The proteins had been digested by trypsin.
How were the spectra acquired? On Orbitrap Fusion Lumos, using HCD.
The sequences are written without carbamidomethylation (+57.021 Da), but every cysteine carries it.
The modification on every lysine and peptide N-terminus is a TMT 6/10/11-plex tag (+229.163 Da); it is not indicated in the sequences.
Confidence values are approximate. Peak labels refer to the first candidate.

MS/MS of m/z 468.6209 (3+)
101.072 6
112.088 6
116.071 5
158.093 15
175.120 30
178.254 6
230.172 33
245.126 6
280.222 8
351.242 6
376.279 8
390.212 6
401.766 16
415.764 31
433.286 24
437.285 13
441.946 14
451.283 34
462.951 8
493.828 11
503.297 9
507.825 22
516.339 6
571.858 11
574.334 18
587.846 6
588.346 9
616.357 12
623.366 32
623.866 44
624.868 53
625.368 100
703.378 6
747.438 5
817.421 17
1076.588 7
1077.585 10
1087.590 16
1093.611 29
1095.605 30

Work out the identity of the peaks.
* 175.120 = y1 +R
* 390.212 = y3 +QS
* 503.297 = y4 +L
* 574.334 = y5 +A
* 703.378 = y6 +E
* 817.421 = y7 +N
* 351.242 = b2(2+) +KN
* 415.764 = b3(2+) +E
* 451.283 = b4(2+) +A
* 507.825 = b5(2+) +L
* 571.858 = b6(2+) +Q
* 158.093 = y1-NH3
* 245.126 = y2-NH3
* 101.072 = immonium Q
* 112.088 = immonium R-NH3
* 230.172 = whole tag

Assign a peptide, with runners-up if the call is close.
- KNEALQSR (0.99)

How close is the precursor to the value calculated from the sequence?
Compared with the calculated m/z (468.6172), the error amounts to +7.9 ppm.

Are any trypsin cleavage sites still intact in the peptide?
The missed-cleavage count is 1, with no cut after K1.

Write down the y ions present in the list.
y1, y3, y4, y5, y6 and y7.

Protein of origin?
Putative serine protein kinase, PrkA (Dhaf_3006, B8FYV6), residues 307 to 314.